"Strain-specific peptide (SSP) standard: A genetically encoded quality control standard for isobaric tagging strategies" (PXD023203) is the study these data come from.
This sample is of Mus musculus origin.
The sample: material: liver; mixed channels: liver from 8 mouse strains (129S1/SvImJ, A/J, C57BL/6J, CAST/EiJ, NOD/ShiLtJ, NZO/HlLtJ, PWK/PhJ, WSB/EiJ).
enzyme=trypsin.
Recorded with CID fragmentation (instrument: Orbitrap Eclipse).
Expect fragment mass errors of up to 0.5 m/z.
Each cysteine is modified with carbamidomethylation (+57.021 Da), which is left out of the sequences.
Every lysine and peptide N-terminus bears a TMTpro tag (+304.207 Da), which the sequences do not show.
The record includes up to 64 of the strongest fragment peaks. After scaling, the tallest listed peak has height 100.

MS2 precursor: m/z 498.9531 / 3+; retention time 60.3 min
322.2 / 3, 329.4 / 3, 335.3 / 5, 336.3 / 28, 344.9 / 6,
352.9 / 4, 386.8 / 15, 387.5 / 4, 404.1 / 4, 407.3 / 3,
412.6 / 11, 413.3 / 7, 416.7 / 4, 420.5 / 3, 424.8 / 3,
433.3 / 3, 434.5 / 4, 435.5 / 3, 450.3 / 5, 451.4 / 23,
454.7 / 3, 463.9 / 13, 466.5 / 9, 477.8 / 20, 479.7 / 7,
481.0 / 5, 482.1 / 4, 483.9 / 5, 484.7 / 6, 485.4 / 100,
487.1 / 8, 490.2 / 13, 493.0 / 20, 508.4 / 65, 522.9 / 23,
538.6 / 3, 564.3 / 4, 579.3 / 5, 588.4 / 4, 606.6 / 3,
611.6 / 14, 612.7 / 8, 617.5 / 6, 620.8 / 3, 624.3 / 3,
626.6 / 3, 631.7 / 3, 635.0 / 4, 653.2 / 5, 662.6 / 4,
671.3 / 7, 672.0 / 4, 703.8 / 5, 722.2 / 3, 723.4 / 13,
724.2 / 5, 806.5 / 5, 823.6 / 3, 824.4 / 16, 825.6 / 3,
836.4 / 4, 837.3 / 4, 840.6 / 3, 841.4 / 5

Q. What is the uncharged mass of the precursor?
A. M = (m/z − 1.00728) × 3 = 1493.837 Da.

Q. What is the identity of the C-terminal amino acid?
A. It is lysine (K).

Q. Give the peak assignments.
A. 451.4 is y1 | 508.4 is y2 | 671.3 is y3 | 336.3 is y3²⁺ | 386.8 is y4²⁺ | 624.3 is b3 | 723.4 is b4 | 824.4 is b5 | 412.6 is b5²⁺ | 522.9 is b7²⁺ | 490.2 is y2-H2O | 485.4 is b6-H2O²⁺ | 493.0 is p-H2O³⁺ | 724.2 is b4 isotope | 825.6 is b5 isotope

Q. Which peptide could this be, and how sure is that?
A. DGFVTYGK (firm)